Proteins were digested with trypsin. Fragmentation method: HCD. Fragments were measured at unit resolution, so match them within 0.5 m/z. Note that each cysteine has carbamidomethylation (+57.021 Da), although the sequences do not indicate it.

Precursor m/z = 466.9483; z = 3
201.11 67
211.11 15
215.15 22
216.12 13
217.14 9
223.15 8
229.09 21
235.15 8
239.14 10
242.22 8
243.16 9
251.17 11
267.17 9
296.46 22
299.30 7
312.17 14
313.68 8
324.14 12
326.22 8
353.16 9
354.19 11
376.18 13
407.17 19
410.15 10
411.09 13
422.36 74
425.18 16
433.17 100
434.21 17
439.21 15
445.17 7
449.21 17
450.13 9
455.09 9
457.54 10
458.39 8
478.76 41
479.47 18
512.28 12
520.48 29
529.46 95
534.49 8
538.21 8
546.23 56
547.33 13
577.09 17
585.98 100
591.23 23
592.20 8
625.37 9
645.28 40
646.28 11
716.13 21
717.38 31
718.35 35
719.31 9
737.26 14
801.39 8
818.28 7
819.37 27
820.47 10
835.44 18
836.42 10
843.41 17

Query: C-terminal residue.
Residue: arginine (R).

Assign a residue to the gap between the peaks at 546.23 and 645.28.
The distance between the peaks is 99.05, which fits the residue mass of valine (V), 99.07.

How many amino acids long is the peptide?
Its length is 13 residues.

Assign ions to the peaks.
201.11 a_2, 229.09 b_2, 324.14 b_3-18, 376.18 y_4, 422.36 y_8^2+, 425.18 b_4-18, 433.17 y_5, 434.21 y_5 isotope, 478.76 y_9^2+, 512.28 b_9^2+, 529.46 y_10^2+, 538.21 b_5-18, 546.23 y_6, 547.33 y_6 isotope, 585.98 y_11^2+, 645.28 y_7, 646.28 y_7 isotope, 835.44 b_7-18, 836.42 b_7-18 isotope, 843.41 y_8

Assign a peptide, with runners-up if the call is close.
{"EVLTIK[+70.0419]VLGGSGR": "probable"}